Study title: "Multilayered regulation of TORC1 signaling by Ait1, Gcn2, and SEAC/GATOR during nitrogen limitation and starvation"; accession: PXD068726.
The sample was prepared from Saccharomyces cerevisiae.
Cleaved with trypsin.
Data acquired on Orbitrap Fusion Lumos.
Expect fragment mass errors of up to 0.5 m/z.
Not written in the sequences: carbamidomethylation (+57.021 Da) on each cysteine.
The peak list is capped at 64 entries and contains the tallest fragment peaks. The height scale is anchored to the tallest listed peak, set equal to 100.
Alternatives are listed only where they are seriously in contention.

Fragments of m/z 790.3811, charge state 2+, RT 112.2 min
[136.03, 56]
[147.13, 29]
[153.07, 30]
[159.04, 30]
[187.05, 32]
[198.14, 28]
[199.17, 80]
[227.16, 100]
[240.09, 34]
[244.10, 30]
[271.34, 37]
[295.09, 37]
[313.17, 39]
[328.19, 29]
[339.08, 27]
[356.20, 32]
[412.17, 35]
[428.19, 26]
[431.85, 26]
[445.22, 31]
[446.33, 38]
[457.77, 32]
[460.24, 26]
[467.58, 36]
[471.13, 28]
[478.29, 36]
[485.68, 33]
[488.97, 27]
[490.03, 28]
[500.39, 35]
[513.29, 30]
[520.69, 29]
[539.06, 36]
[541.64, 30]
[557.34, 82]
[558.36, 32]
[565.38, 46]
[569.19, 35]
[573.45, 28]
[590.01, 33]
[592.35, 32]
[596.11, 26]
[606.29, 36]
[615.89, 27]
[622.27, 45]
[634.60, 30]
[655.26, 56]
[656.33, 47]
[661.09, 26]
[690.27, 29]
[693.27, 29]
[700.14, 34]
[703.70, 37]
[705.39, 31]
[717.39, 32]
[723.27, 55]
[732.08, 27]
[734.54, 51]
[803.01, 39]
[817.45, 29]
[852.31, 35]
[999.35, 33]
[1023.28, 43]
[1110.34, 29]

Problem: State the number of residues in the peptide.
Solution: Number of residues: 14.

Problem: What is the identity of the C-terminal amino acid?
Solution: That is lysine (K).

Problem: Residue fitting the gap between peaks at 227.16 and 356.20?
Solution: For a gap of 129.04, the match is glutamate (E), with residue mass 129.04.

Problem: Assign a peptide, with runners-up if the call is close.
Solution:
1. LLENSGPDVPFS(+79.97)PK	99%

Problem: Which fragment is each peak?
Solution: y1 at 147.13, a2 at 199.17, b2 at 227.16, y2 at 244.10, y3-H3PO4 at 313.17, a3 at 328.19, b3 at 356.20, y4-H3PO4 at 460.24, b5 or y5-H3PO4 at 557.34, b6-H2O at 596.11, y5 at 655.26, b7-H2O at 693.27, y9 at 1023.28, y10 at 1110.34